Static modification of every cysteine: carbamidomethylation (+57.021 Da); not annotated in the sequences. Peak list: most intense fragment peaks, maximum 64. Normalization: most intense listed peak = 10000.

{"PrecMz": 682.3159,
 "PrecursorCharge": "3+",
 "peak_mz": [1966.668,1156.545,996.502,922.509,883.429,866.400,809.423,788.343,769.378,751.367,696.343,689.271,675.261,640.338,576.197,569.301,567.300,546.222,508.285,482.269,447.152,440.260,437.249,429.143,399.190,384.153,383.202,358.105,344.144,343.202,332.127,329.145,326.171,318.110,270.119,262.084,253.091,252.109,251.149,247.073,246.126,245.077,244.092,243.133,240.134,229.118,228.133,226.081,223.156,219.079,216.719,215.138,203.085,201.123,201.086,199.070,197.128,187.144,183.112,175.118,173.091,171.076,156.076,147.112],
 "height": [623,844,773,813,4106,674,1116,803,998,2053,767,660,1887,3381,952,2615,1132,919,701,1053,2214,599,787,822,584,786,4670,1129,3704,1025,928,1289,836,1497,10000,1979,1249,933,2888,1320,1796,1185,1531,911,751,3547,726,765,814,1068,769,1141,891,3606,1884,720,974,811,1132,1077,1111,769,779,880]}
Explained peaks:
- internal AE-CO, 173.091
- internal LT-CO, 187.144
- internal LT-H2O, 197.128
- internal AE, 201.086
- a2, 201.123
- internal MA, 203.085
- internal LT, 215.138
- internal DM-CO, 219.079
- internal LH-CO, 223.156
- internal NE-H2O, 226.081
- internal LN, 228.133
- b2, 229.118
- internal EL, 243.133
- internal NE, 244.092
- internal ED, 245.077
- internal DM, 247.073
- internal LH, 251.149
- y2-H2O, 252.109
- y2-NH3, 253.091
- internal TC, 262.084
- y2, 270.119
- internal DMA, 318.110
- internal MAE, 332.127
- b3, 344.144
- y3, 383.202
- internal SVLH, 437.249
- internal EDMA, 447.152
- y4, 482.269
- b5, 546.222
- y5, 569.301
- y6, 640.338
- b6, 675.261
- y7-H2O, 751.367
- y7, 769.378
- b7, 788.343
- y8-NH3, 866.400
- y8, 883.429
- y9, 996.502
- y10, 1156.545
Putative peptide: VEDMAELTCLNEASVLHN
Reliability: high, 99%
Competing matches: -
Elemental formula: C84H137N23O32S2
Mass error: +0.8 ppm
Share of listed intensity explained: 76%
Cleavages seen: 14 of 17
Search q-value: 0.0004
Observed mass: 2043.926 Da
Residues whose order the peaks leave open: V1-E2, M4-A5, H17-N18

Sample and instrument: The sample was prepared from Rattus norvegicus. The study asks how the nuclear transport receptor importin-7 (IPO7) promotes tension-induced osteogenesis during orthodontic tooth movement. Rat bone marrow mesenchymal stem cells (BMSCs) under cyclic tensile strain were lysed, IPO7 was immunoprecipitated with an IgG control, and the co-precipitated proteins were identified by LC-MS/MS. Conditions of this sample: material: bone marrow mesenchymal stem cells (lysate); pull-down: IgG control; extract: immunoprecipitate. Proteins were proteolysed with trypsin. The mass spectrometer was Q Exactive. The software merged each recognised isotope cluster into one peak at charge 1.